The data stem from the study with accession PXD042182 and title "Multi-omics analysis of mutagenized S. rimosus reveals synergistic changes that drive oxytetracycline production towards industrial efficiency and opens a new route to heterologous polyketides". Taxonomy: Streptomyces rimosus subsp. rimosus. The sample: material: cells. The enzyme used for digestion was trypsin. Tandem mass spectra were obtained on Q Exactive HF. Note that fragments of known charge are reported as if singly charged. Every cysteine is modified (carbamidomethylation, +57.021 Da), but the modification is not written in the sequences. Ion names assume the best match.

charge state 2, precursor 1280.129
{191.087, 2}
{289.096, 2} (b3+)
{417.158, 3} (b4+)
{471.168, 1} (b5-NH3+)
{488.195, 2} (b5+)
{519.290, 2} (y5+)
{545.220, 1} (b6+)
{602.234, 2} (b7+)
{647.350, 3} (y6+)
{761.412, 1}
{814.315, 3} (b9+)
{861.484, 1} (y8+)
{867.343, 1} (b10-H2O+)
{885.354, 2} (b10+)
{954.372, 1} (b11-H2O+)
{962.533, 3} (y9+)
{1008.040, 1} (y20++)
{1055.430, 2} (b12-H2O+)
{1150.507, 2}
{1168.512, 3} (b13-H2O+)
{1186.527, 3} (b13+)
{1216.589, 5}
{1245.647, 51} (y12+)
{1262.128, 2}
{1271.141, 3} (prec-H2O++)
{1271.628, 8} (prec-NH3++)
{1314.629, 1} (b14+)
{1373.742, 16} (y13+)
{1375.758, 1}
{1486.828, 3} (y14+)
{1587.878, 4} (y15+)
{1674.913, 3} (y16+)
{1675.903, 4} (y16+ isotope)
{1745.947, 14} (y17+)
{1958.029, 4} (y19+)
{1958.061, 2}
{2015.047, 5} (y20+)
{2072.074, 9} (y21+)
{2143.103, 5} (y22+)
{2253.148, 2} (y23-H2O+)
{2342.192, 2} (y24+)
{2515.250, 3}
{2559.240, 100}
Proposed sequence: CGAQAGGPDASTIKPGETTIQGSVTR
Reliability: 99%
Other contenders: -
Modifications: only the fixed ones; Matched intensity: 59%; From protein: alpha-amylase (SRIMR7_16610, A0ABY3Z1E6); Protein positions: 2-27; Organism: Streptomyces rimosus; Precursor neutral mass: 2558.243 Da; Order not fixed by the main ion series: C1-G2, P8-D9, P15-E17, T19-I20, G22-R26